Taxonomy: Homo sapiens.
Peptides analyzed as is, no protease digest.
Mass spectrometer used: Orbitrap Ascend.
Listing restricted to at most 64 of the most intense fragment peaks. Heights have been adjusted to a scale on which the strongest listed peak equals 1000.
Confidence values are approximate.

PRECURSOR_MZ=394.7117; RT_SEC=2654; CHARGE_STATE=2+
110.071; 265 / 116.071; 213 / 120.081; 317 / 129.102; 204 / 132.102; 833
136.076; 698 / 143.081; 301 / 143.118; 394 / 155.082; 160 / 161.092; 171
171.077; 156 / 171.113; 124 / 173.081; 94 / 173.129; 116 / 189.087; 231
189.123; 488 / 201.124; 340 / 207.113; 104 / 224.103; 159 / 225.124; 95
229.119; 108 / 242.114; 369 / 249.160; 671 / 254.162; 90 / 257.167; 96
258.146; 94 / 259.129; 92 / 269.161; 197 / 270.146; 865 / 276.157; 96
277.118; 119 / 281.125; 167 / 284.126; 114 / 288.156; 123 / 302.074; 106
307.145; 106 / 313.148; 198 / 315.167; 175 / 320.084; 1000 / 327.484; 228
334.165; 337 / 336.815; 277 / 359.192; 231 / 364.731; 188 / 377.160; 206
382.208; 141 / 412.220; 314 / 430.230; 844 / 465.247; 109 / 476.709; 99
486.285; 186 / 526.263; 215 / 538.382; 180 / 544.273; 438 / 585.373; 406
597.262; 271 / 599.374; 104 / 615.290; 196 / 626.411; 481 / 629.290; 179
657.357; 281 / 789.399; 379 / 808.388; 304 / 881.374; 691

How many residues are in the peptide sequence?
Residue count: 9.

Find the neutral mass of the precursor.
By the relation M = (m/z − 1.00728) × 2, M is 787.409 Da.

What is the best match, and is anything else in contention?
SISAPGSGI
Confidence: highly likely
Could also be: STVAPGSGL (less likely)

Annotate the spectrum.
132.10,y(1)
189.12,y(2)
276.16,y(3)
430.23,y(5)
201.12,b(2)
288.16,b(3)
359.19,b(4)
171.11,y(2)-H2O
258.15,y(3)-H2O
315.17,y(4)-H2O
412.22,y(5)-H2O
270.15,b(3)-H2O
173.13,a(2)
224.10,int(PGS-H2O)
242.11,int(PGS)

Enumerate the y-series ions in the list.
y1, y2, y3 and y5.

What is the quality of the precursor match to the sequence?
Against the calculated m/z of 394.7111, the error is +1.6 ppm.